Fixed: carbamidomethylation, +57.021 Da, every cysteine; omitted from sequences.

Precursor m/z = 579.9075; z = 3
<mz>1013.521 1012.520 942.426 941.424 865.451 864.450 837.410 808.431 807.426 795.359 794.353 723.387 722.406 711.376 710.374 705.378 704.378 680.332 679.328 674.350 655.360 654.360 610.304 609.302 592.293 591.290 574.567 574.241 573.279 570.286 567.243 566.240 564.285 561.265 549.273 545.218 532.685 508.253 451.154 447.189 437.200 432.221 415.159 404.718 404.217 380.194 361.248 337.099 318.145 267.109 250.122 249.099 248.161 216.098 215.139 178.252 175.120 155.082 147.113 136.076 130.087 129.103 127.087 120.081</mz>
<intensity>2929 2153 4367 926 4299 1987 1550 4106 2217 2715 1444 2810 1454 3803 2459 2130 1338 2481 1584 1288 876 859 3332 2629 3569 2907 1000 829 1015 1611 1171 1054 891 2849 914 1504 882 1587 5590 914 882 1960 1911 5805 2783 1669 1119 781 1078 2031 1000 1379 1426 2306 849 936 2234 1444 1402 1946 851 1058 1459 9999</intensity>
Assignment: NYQDNLDYLEAGER plus a calcium ion in place of two protons (+37.947 Da), site not determined (toss-up, 40%)
Observed mass: 1736.701 Da
Labelled peaks:
- 136.076: imm(Y)
- 175.120: y1
- 250.122: a2
- 432.221: y4
- 561.265: y5
- 674.350: y6
- 837.410: y7

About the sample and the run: Sample from Moorella thermoacetica ATCC 39073. Sample details: strain: ATCC 39073. Protease for the digest: trypsin. The instrument was Orbitrap Fusion Lumos, and the fragmentation method was HCD.